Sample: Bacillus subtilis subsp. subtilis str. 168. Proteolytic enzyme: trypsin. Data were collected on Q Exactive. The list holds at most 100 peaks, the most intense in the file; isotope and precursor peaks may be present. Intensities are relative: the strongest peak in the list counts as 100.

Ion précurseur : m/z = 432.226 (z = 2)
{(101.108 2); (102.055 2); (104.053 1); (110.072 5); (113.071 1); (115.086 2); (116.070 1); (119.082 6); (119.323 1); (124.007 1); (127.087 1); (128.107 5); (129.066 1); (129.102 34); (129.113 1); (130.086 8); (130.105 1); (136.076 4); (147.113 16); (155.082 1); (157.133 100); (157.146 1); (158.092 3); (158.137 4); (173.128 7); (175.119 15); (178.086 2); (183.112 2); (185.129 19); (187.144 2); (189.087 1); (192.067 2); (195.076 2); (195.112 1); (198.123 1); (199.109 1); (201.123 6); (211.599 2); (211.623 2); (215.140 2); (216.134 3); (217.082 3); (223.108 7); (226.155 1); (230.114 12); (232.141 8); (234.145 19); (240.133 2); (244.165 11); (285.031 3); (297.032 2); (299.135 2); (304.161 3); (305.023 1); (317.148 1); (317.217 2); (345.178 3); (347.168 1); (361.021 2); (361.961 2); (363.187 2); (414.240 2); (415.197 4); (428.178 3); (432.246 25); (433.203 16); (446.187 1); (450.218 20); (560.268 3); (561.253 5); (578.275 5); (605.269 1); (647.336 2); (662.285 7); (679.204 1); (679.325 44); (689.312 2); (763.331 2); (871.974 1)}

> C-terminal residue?
It is lysine (K).

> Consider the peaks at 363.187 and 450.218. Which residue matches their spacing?
Observed 87.031, residue mass 87.032, matched to serine (S).

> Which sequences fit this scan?
* AITQSESK, probability 99%

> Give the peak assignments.
y1	147.113
y2	234.145
y3	363.187
y4	450.218
y5	578.275
y6	679.325
b2	185.129
y1-18	129.102
y1-17	130.086
y2-18	216.134
y3-18	345.178
y5-18	560.268
y5-17	561.253
a2	157.133
IT-28 internal	187.144
SE-28 internal	189.087
IT internal	215.140
SE internal	217.082
TQ internal	230.114
TQS-18 internal	299.135
TQS internal	317.148
TQSE internal	446.187
imm(K)	101.108
imm(E)	102.055
y1-18 13C	130.105
a2 13C	158.137